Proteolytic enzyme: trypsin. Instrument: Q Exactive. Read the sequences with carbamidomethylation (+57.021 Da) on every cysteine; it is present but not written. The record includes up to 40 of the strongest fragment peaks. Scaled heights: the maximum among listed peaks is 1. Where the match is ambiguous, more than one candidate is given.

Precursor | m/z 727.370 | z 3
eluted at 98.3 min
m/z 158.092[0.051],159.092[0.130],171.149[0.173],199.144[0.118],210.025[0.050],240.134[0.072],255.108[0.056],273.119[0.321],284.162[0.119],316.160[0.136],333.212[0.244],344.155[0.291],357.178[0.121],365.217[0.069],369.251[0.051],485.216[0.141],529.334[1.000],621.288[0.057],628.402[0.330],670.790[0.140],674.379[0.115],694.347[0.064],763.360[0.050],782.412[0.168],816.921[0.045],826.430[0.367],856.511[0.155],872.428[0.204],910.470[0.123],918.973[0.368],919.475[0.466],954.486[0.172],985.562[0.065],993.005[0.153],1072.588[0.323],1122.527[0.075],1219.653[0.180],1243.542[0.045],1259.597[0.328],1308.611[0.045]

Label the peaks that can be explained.
mz,ion
333.212,y3 +SVK
529.334,y5 +PV
628.402,y6 +V
856.511,y8 +EV
985.562,y9 +E
1072.588,y10 +S
1219.653,y11 +F
674.379,y12^2+ +K
782.412,y14^2+ +SE
918.973,y16^2+ +WS
954.486,y17^2+ +A
273.119,b3 +ASN
344.155,b4 +A
816.921,y15-H2O^2+
255.108,b3-H2O
316.160,a4
171.149,internal VV-CO
199.144,internal VV
284.162,internal PVS
159.092,immonium W
919.475,y16^2+ isotope

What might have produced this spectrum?
* ASNAWSSEKFSEEVVPVSVK, probability 99%

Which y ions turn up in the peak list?
y3, y5, y6, y8, y9, y10, y11, y12, y14, y16 and y17.

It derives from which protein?
Acetyl-CoA C-acetyltransferase (CELE_T02G5.7, Q22101), residues 186 to 205.